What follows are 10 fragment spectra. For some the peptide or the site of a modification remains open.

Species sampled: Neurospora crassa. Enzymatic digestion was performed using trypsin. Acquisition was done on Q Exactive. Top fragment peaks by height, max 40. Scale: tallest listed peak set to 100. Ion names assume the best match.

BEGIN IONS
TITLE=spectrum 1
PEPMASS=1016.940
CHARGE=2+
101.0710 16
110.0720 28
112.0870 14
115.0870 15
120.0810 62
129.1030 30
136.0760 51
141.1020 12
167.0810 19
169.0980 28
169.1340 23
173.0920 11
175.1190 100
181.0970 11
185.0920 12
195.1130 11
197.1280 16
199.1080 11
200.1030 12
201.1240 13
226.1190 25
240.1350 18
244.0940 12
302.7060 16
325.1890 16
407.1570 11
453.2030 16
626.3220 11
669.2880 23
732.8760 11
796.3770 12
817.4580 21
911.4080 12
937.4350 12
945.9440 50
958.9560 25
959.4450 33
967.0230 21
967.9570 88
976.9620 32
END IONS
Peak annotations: {"110.0720": "imm H", "112.0870": "imm R-NH3", "120.0810": "imm F", "136.0760": "imm Y", "175.1190": "y_1", "453.2030": "y_3", "626.3220": "b_5", "669.2880": "y_5", "796.3770": "b_7-H3PO4", "911.4080": "y_7", "967.9570": "p-H3PO4^2"}
Best candidate: AFNHRTS(+79.97)VEIESEYDR [0.70]; alternatively AFNHRT(+79.97)SVEIESEYDR [0.20]
Taxon: Neurospora crassa

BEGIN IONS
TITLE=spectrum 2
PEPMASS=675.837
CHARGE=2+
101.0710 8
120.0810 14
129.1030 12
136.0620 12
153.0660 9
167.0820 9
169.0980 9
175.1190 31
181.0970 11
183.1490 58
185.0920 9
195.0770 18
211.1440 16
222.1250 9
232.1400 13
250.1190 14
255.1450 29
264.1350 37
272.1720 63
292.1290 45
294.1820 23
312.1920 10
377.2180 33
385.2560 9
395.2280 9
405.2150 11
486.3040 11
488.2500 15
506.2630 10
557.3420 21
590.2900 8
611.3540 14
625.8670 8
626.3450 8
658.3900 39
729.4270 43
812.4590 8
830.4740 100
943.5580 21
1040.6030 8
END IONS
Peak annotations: {"175.1190": "y_1", "183.1490": "int(PI-CO)", "211.1440": "int(PI)", "255.1450": "y_2-NH3", "272.1720": "y_2", "294.1820": "int(PIT-H2O)", "312.1920": "int(PIT)", "385.2560": "y_3", "486.3040": "y_4", "557.3420": "y_5", "658.3900": "y_6", "729.4270": "y_7", "812.4590": "y_8-H2O", "830.4740": "y_8", "943.5580": "y_9", "1040.6030": "y_10"}
Best candidate: (+42.01)-ST(+79.97)PITATATLPR [0.80]; alternatively (+42.01)-S(+79.97)TPITATATLPR [0.15]
Taxon: Neurospora crassa

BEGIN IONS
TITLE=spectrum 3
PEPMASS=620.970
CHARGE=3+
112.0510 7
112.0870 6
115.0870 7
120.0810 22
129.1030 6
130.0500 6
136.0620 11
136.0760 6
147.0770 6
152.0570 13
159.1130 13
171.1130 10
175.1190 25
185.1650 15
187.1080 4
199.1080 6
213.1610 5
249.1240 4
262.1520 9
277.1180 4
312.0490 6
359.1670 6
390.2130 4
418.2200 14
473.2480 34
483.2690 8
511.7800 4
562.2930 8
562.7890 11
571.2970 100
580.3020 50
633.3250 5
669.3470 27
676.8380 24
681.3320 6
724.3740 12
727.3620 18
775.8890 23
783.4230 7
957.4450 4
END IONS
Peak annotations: {"112.0870": "imm R-NH3", "175.1190": "y_1", "185.1650": "a_2", "213.1610": "b_2", "262.1520": "y_2", "390.2130": "y_4", "511.7800": "y_11-H3PO4^2", "633.3250": "y_14-H3PO4^2", "676.8380": "y_15-H3PO4^2", "727.3620": "y_16-H3PO4^2", "775.8890": "y_17-H3PO4^2"}
Best candidate: IVPTSAGDRGGPPS(+79.97)VGASR [0.90]
Elemental formula: C74H126N25O29P; Taxon: Neurospora crassa

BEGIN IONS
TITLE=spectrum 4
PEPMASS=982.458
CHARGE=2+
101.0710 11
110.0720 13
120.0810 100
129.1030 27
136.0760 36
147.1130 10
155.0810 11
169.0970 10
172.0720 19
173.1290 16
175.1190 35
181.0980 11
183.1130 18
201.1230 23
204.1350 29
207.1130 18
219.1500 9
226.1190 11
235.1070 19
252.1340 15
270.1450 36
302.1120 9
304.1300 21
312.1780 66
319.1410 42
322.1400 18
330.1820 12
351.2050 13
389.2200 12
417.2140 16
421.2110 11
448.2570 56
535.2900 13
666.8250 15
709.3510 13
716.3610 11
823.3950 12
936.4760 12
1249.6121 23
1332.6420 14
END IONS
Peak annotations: {"120.0810": "imm F", "129.1030": "y_1-H2O", "147.1130": "y_1", "173.1290": "a_2", "183.1130": "b_2-H2O", "201.1230": "b_2", "204.1350": "y_2", "207.1130": "int(SF-CO)", "235.1070": "int(SF)", "270.1450": "b_3-H2O", "304.1300": "int(SSF-H2O)", "322.1400": "int(SSF)", "351.2050": "y_3", "417.2140": "b_4-H2O", "421.2110": "int(SSFV)", "448.2570": "y_4", "535.2900": "y_5", "666.8250": "y_13-H3PO4^2", "709.3510": "y_7", "716.3610": "y_14-H3PO4^2", "823.3950": "y_8", "936.4760": "y_9", "1249.6121": "y_12", "1332.6420": "y_13-H3PO4"}
Best candidate: ISSFVT(+79.97)PTDLNSSSPFGK [0.99]
Elemental formula: C84H131N20O32P; Taxon: Neurospora crassa

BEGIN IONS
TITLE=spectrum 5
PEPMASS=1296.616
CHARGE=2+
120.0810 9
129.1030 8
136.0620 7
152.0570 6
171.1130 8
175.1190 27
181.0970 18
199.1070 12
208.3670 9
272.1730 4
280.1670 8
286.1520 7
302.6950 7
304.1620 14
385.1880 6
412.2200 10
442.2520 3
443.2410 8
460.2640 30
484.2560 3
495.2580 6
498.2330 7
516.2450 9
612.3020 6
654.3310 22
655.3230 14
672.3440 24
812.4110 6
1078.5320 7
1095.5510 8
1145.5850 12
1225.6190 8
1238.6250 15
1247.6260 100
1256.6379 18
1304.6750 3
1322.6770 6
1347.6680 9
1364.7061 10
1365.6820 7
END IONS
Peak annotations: {"120.0810": "imm F", "171.1130": "int(LG)", "175.1190": "y_1", "181.0970": "int(PT-H2O)", "199.1070": "int(PT)", "286.1520": "y_2-H2O", "304.1620": "y_2", "385.1880": "b_4-H2O", "412.2200": "int(PTVN)", "442.2520": "y_3-H2O", "443.2410": "y_3-NH3", "460.2640": "y_3", "484.2560": "b_5-H2O", "498.2330": "int(PDRE)", "654.3310": "y_5-H2O", "655.3230": "y_5-NH3", "672.3440": "y_5", "812.4110": "y_7-H3PO4", "1095.5510": "y_10-H3PO4", "1145.5850": "y_22-H3PO4^2", "1247.6260": "p-H3PO4^2", "1364.7061": "y_13-H3PO4"}
Best candidate: GFPTVNTLGGWPTAPSVGT(+79.97)PDRER [0.65]; alternatively GFPTVNTLGGWPTAPS(+79.97)VGTPDRER [0.10]; alternatively GFPT(+79.97)VNTLGGWPTAPSVGTPDRER [0.05]
Taxon: Neurospora crassa

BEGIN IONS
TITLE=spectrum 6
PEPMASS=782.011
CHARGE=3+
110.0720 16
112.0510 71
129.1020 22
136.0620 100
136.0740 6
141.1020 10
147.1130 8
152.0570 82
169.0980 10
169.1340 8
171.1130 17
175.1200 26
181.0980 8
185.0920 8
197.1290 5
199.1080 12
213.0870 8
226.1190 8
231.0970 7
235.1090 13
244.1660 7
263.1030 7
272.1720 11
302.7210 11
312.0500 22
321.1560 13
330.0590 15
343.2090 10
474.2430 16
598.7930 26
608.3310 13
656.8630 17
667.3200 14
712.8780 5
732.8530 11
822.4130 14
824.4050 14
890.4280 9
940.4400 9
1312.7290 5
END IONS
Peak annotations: {"110.0720": "imm H", "175.1200": "y_1", "474.2430": "y_4", "598.7930": "y_10^2", "667.3200": "y_11^2", "824.4050": "y_14^2", "940.4400": "y_16^2"}
Best candidate: (-17.03)-QS(+79.97)SVTMSQVHPQRPEDGNQR [0.50]; alternatively (-17.03)-QSS(+79.97)VTMSQVHPQRPEDGNQR [0.35]
Taxon: Neurospora crassa

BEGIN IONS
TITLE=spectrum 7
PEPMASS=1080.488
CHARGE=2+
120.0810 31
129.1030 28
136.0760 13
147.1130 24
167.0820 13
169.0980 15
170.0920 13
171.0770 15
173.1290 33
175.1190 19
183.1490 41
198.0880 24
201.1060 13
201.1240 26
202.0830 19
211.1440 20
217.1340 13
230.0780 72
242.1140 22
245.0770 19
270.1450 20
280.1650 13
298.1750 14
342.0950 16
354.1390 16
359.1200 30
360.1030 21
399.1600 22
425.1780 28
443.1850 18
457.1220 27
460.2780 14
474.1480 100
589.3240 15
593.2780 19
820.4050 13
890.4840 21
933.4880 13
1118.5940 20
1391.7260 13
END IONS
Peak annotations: {"129.1030": "y_1-H2O", "147.1130": "y_1", "171.0770": "b_2-H3PO4", "242.1140": "b_3-H3PO4", "443.1850": "b_5-H3PO4", "460.2780": "y_4", "589.3240": "y_5", "890.4840": "y_8", "1118.5940": "y_10", "1391.7260": "y_13"}
Best candidate: TS(+79.97)ASNPMSSVDLSTIEEALK [0.35]; alternatively T(+79.97)SASNPMSSVDLSTIEEALK [0.30]; alternatively TSAS(+79.97)NPMSSVDLSTIEEALK [0.20]
Taxon: Neurospora crassa

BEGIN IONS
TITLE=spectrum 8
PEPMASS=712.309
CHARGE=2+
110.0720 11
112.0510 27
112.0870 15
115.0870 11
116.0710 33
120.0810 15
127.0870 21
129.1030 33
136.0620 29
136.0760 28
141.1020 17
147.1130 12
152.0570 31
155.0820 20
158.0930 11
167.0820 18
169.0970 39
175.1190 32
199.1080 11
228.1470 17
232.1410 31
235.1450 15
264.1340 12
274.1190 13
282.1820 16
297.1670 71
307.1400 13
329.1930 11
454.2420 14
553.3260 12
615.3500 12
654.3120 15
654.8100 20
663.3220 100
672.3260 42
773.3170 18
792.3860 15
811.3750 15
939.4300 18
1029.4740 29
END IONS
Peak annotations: {"112.0870": "imm R-NH3", "120.0810": "imm F", "136.0760": "imm Y", "158.0930": "y_1-NH3", "175.1190": "y_1", "274.1190": "b_3-H3PO4", "663.3220": "p-H3PO4^2", "811.3750": "y_9", "939.4300": "y_11"}
Best candidate: FGS(+79.97)LGAGGSYGAGSR [0.90]
Elemental formula: C57H87N18O23P; Taxon: Neurospora crassa

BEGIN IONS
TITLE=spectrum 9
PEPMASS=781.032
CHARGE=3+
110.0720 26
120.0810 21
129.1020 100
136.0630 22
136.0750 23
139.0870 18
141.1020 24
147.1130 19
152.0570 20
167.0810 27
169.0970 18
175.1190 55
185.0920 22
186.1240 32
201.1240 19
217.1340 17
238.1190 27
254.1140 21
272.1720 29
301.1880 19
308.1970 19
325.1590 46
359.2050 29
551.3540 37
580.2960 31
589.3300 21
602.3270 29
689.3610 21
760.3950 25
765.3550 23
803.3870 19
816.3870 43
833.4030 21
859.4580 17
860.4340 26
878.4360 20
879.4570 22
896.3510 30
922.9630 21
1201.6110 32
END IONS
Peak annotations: {"120.0810": "imm F", "175.1190": "y_1", "359.2050": "a_3", "602.3270": "y_6", "689.3610": "y_7", "760.3950": "y_8", "816.3870": "b_7", "859.4580": "y_9"}
Best candidate: RETVDTNPFPSS(+79.97)AVASPTTAGR [0.25]; alternatively RETVDTNPFPS(+79.97)SAVASPTTAGR [0.25]; alternatively RET(+79.97)VDTNPFPSSAVASPTTAGR [0.20]; alternatively RETVDT(+79.97)NPFPSSAVASPTTAGR [0.20]
Taxon: Neurospora crassa

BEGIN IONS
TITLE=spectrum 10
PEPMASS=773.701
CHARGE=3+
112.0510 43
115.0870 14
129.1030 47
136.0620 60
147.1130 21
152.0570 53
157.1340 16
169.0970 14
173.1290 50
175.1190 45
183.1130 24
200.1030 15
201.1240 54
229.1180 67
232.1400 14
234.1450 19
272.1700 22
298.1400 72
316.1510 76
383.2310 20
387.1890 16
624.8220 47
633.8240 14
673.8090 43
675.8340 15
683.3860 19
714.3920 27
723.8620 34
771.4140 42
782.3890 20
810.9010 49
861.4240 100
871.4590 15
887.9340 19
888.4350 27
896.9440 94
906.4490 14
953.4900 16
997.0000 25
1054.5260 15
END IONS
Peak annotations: {"175.1190": "y_1", "201.1240": "a_2", "229.1180": "b_2", "232.1400": "y_2", "298.1400": "b_3-H2O", "316.1510": "b_3", "387.1890": "int(DSLA)", "675.8340": "y_16-H3PO4^2", "714.3920": "y_8", "771.4140": "y_9", "782.3890": "y_18-H3PO4^2", "810.9010": "y_19-H3PO4^2", "861.4240": "y_20-H3PO4^2", "871.4590": "b_9", "896.9440": "y_21-H3PO4^2", "953.4900": "y_22-H3PO4^2", "997.0000": "y_23-H3PO4^2", "1054.5260": "y_24-H3PO4^2"}
Best candidate: LDSLATGGRPGS(+79.97)NGGQGPSGAGIGR [0.99]
Elemental formula: C90H152N33O37P; Taxon: Neurospora crassa